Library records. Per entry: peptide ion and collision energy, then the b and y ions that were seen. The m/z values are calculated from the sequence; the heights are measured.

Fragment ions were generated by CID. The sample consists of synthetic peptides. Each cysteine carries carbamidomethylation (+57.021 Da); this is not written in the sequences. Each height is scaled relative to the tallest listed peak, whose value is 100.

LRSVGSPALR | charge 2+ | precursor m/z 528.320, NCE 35
175.119(27) [y1]
257.161(1) [b5(2+)]
270.192(21) [b2]
272.166(2) [y5(2+)]
288.203(7) [y2]
349.203(6) [b7(2+)]
350.211(1) [y7(2+)]
357.224(6) [b3]
359.240(2) [y3]
384.722(4) [b8(2+)]
441.264(2) [b9(2+)]
456.293(25) [y4]
471.778(16) [y9(2+)]
513.314(28) [b5]
543.325(10) [y5]
600.346(71) [y6]
697.399(1) [b7]
699.415(28) [y7]
768.436(55) [b8]
786.447(100) [y8]
881.520(43) [b9]
942.548(1) [y9]

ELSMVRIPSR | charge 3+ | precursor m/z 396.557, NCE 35
131.579(1) [y2(2+)]
236.648(1) [y4(2+)]
314.698(1) [y5(2+)]
358.692(1) [b6(2+)]
359.204(100) [y3]
364.232(2) [y6(2+)]
415.234(1) [b7(2+)]
429.753(37) [y7(2+)]
463.760(1) [b8(2+)]
472.288(9) [y4]
507.276(1) [b9(2+)]
529.811(1) [y9(2+)]
560.275(1) [b5]
628.389(1) [y5]
716.376(1) [b6]
727.457(1) [y6]
829.460(1) [b7]
858.498(1) [y7]
926.513(1) [b8]

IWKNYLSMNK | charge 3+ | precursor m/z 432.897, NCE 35
131.081(1) [y2(2+)]
147.113(3) [y1]
214.636(1) [b3(2+)]
240.118(3) [y4(2+)]
261.156(5) [y2]
271.658(2) [b4(2+)]
296.660(2) [y5(2+)]
300.171(9) [b2]
353.190(6) [b5(2+)]
378.191(5) [y6(2+)]
392.196(5) [y3]
409.732(22) [b6(2+)]
428.266(1) [b3]
453.248(2) [b7(2+)]
479.228(59) [y4]
499.260(48) [y8(2+)]
518.768(7) [b8(2+)]
542.309(6) [b4]
575.789(3) [b9(2+)]
592.300(100) [y9(2+)]
592.312(100) [y5]
705.372(8) [b5]
755.376(1) [y6]
818.456(1) [b6]
869.419(2) [y7]
905.488(1) [b7]
997.514(1) [y8]
1036.528(1) [b8]

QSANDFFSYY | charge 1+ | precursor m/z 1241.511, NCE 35
345.145(1) [y2]
401.178(3) [b4]
432.177(2) [y3]
516.205(12) [b5]
579.245(8) [y4]
663.273(20) [b6]
726.313(8) [y5]
810.342(40) [b7]
841.340(1) [y6]
897.374(36) [b8]
955.383(7) [y7]
1026.420(20) [y8]
1060.437(100) [b9]
1113.452(2) [y9]

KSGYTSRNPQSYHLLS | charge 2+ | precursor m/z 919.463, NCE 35
273.156(1) [b3]
332.218(1) [y3]
436.219(1) [b4]
447.725(1) [b8(2+)]
469.277(4) [y4]
496.251(1) [b9(2+)]
537.267(1) [b5]
560.281(1) [b10(2+)]
603.797(1) [b11(2+)]
607.817(1) [y10(2+)]
624.299(1) [b6]
632.340(2) [y5]
651.333(1) [y11(2+)]
685.328(2) [b12(2+)]
701.857(1) [y12(2+)]
719.372(3) [y6]
753.858(41) [b13(2+)]
780.400(5) [b7]
810.400(100) [b14(2+)]
811.900(5) [y14(2+)]
847.431(2) [y7]
855.416(13) [y15(2+)]
866.942(91) [b15(2+)]
894.443(9) [b8]
944.484(5) [y8]
991.496(2) [b9]
1058.526(3) [y9]
1119.554(8) [b10]
1206.586(4) [b11]
1214.628(1) [y10]
1301.660(3) [y11]
1369.650(13) [b12]
1402.707(2) [y12]
1506.708(1) [b13]
1565.771(1) [y13]
1619.792(1) [b14]
1622.792(1) [y14]
1709.824(1) [y15]

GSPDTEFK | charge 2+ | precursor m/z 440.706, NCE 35
145.061(2) [b2]
147.113(1) [y1]
242.114(1) [b3]
262.639(1) [y4(2+)]
294.181(2) [y2]
320.153(1) [y5(2+)]
357.140(1) [b4]
368.679(100) [y6(2+)]
412.195(1) [y7(2+)]
423.224(1) [y3]
458.188(1) [b5]
524.271(1) [y4]
587.231(1) [b6]
639.298(1) [y5]
734.299(1) [b7]
736.351(14) [y6]

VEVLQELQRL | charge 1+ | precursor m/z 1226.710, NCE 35
416.262(4) [y3]
441.271(1) [b4]
529.346(16) [y4]
569.329(3) [b5]
658.388(3) [y5]
698.372(8) [b6]
786.447(4) [y6]
811.456(7) [b7]
899.531(5) [y7]
939.515(5) [b8]
998.599(100) [y8]
1095.616(37) [b9]
1127.642(1) [y9]

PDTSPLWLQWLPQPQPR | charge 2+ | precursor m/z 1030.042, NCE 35
314.135(1) [b3]
400.230(1) [y3]
401.167(1) [b4]
497.283(14) [y4]
498.219(2) [b5]
511.283(1) [y8(2+)]
575.312(1) [y9(2+)]
611.304(2) [b6]
625.342(2) [y5]
722.394(100) [y6]
781.436(1) [y12(2+)]
797.383(6) [b7]
829.962(3) [y13(2+)]
835.478(28) [y7]
873.478(2) [y14(2+)]
910.467(10) [b8]
924.002(1) [y15(2+)]
981.515(1) [y16(2+)]
1021.558(18) [y8]
1038.526(2) [b9]
1149.616(20) [y9]
1224.605(12) [b10]
1262.700(18) [y10]
1337.689(37) [b11]
1434.742(1) [b12]
1448.780(7) [y11]
1561.864(1) [y12]
1562.800(9) [b13]
1658.917(7) [y13]
1659.853(4) [b14]
1745.949(1) [y14]
1787.911(4) [b15]
1846.996(1) [y15]

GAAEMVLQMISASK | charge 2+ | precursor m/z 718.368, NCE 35
234.145(9) [y2]
305.182(18) [y3]
329.146(5) [b4]
392.214(89) [y4]
439.244(1) [y8(2+)]
460.186(13) [b5]
505.298(20) [y5]
554.299(2) [y10(2+)]
559.254(38) [b6]
618.820(12) [y11(2+)]
636.339(31) [y6]
654.339(10) [y12(2+)]
672.339(42) [b7]
689.857(28) [y13(2+)]
764.397(42) [y7]
800.397(20) [b8]
877.481(70) [y8]
931.438(23) [b9]
976.550(34) [y9]
1044.522(100) [b10]
1107.590(19) [y10]
1131.554(34) [b11]
1202.591(8) [b12]
1236.633(3) [y11]
1289.623(38) [b13]
1307.670(3) [y12]

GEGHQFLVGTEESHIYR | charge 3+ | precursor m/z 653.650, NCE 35
187.071(1) [b2]
226.137(1) [y3(2+)]
244.093(1) [b3]
255.109(1) [b5(2+)]
294.666(15) [y4(2+)]
338.182(63) [y2]
381.152(25) [b4]
385.185(7) [b7(2+)]
402.704(11) [y6(2+)]
434.719(5) [b8(2+)]
451.266(49) [y3]
463.230(3) [b9(2+)]
467.225(15) [y7(2+)]
509.210(39) [b5]
513.754(4) [b10(2+)]
517.749(34) [y8(2+)]
546.259(100) [y9(2+)]
578.275(10) [b11(2+)]
588.325(53) [y4]
595.794(71) [y10(2+)]
642.796(22) [b12(2+)]
656.279(1) [b6]
675.357(71) [y5]
686.312(3) [b13(2+)]
725.870(88) [y12(2+)]
754.842(33) [b14(2+)]
769.363(56) [b7]
789.899(66) [y13(2+)]
804.400(77) [y6]
811.384(33) [b15(2+)]
858.429(10) [y14(2+)]
868.431(79) [b8]
886.939(36) [y15(2+)]
892.916(26) [b16(2+)]
925.453(19) [b9]
933.442(45) [y7]
951.461(1) [y16(2+)]
1026.500(8) [b10]
1034.490(16) [y8]
1091.512(54) [y9]
1155.543(6) [b11]
1190.580(13) [y10]
1284.585(4) [b12]
1303.664(3) [y11]
1371.618(3) [b13]
1450.733(1) [y12]

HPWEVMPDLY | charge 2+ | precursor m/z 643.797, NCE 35
182.081(2) [y1]
235.119(4) [b2]
295.165(4) [y2]
390.679(1) [b6(2+)]
410.192(1) [y3]
421.198(1) [b3]
439.205(1) [b7(2+)]
496.718(10) [b8(2+)]
507.245(81) [y4]
550.241(2) [b4]
553.260(100) [b9(2+)]
638.285(1) [y5]
649.309(3) [b5]
737.354(1) [y6]
780.350(99) [b6]
866.396(1) [y7]
877.403(1) [b7]
992.429(31) [b8]
1052.476(1) [y8]
1105.514(31) [b9]
1149.529(1) [y9]

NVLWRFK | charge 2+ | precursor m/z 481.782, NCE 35
147.113(1) [y1]
214.119(25) [b2]
294.181(3) [y2]
318.684(1) [y4(2+)]
327.203(18) [b3]
335.195(1) [b5(2+)]
375.227(35) [y5(2+)]
408.729(1) [b6(2+)]
450.282(12) [y3]
513.282(2) [b4]
636.362(64) [y4]
669.383(5) [b5]
749.446(100) [y5]
816.452(5) [b6]
848.514(1) [y6]